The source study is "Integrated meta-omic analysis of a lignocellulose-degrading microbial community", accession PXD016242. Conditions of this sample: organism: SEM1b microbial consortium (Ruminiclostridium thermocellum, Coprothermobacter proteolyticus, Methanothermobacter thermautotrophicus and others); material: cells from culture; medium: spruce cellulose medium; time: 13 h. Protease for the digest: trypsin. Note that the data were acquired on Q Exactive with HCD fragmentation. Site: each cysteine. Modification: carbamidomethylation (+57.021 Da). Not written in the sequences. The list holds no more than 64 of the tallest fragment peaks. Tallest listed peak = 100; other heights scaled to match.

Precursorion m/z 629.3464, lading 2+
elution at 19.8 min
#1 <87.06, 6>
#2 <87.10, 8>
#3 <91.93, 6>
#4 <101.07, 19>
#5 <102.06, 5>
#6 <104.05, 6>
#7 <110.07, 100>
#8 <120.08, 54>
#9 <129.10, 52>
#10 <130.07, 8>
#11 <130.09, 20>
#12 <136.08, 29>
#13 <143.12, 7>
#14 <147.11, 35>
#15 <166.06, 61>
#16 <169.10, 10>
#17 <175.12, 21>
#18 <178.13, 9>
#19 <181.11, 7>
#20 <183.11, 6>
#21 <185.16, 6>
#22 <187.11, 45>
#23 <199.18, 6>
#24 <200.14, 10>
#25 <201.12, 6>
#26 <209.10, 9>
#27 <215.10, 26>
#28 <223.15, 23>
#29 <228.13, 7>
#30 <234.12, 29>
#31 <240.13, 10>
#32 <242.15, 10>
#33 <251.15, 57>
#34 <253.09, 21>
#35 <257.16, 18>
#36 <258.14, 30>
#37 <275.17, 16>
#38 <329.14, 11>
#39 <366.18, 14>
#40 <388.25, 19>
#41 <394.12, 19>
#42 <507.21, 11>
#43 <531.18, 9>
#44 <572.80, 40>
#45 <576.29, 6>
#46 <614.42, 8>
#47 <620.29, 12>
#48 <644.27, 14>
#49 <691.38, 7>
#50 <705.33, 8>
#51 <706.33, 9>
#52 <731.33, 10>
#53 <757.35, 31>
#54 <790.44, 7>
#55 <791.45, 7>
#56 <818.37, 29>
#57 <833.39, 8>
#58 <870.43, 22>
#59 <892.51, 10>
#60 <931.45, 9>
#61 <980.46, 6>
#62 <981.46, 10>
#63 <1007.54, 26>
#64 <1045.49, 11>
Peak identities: 110.07 (H immonium); 251.15 (b2); 129.10 (y1-H2O); 572.80 (y9^2); 147.11 (y1); 757.35 (b6); 258.14 (y2-NH3); 136.08 (Y immonium); 1007.54 (y8); 223.15 (a2); 870.43 (b7); 253.09 (internal-HD); 130.09 (y1-NH3); 394.12 (internal-DYD); 101.07 (Q immonium); 388.25 (y3); 257.16 (y2-H2O); 275.17 (y2); 644.27 (b5); 366.18 (b3); 507.21 (internal-DYDL); 242.15 (internal-LQ); 892.51 (y7); 531.18 (internal-HDYD); 614.42 (y5)
Candidate: IHDYDLLLQK
Estimated confidence: confident
PTMs: none
Molecular formula: C58H92N14O17
Calculated monoisotopic mass: 1256.6765 Da
Cleavages seen: 8 of 9
Protein's organism: Coprothermobacter proteolyticus
Precursor neutral mass: 1256.678 Da
Order taken from the database: Y4-D5
Probably co-isolated: DVNLSYEYTR (2+, m/z 630.30): 175.12 (y1); 215.10 (b2); 329.14 (b3); 731.33 (y5); 818.37 (y6); 931.45 (y7); 1045.49 (y8)